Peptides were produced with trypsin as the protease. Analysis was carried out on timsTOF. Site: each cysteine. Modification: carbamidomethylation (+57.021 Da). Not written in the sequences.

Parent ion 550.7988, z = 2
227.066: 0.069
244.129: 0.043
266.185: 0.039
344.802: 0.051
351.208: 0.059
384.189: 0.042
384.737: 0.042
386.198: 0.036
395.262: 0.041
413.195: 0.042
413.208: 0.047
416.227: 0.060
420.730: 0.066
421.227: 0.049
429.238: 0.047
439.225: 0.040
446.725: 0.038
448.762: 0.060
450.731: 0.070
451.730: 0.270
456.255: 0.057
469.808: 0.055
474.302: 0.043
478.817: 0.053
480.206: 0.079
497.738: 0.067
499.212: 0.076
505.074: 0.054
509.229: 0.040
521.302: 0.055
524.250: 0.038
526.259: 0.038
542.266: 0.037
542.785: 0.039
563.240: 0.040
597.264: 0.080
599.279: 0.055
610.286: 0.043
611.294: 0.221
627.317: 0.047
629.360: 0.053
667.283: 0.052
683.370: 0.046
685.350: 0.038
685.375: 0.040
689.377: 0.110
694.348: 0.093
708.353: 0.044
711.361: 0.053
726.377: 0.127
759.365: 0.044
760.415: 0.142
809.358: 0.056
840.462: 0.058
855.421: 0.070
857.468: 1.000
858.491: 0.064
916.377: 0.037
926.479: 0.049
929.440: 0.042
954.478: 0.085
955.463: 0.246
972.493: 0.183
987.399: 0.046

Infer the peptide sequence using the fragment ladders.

Precursor: m/z 550.7988; charge: 2+; neutral mass: 1099.583 Da.

y series, reading in from the C-terminus, initial value water plus a proton (19.018):
y ion 689.377: +670.359 = a gap of unknown composition
y ion 760.415: +71.038 = A
y ion 857.468: +97.053 = P
y ion 972.493: +115.025 = D
MH+ - last y ion: 128.10 = K

Series: b; read from: N-terminus; start: a proton (1.007):
b2 244.129: +243.122 = a mass that would fit D + K, or R + S
b ion 526.259: +282.130 = a gap of unknown composition
b ion 627.317: +101.058 = T
b ion 726.377: +99.060 = V
b ion 855.421: +129.044 = E
b ion 954.478: +99.057 = V
Interval from the last b ion to the full peptide (MH+ less H2O): 128.10 = K

Given the precursor mass, the b ion at 526.259 and the y ion at 689.377 break bonds that are 114.04 apart: N

The matched peptide is KDPANTVEVK, calculated mass 1099.587 Da.

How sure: almost certain, 99%
Explained peaks: [(244.13, "b2"), (384.19, "internal PANT"), (386.20, "internal ANTV"), (420.73, "y8-NH3++"), (429.24, "y8++"), (509.23, "b5-NH3"), (526.26, "b5"), (610.29, "b6-NH3"), (627.32, "b6"), (689.38, "y6"), (708.35, "b7-H2O"), (726.38, "b7"), (760.42, "y7"), (855.42, "b8"), (857.47, "y8"), (954.48, "b9"), (955.46, "y9-NH3"), (972.49, "y9")]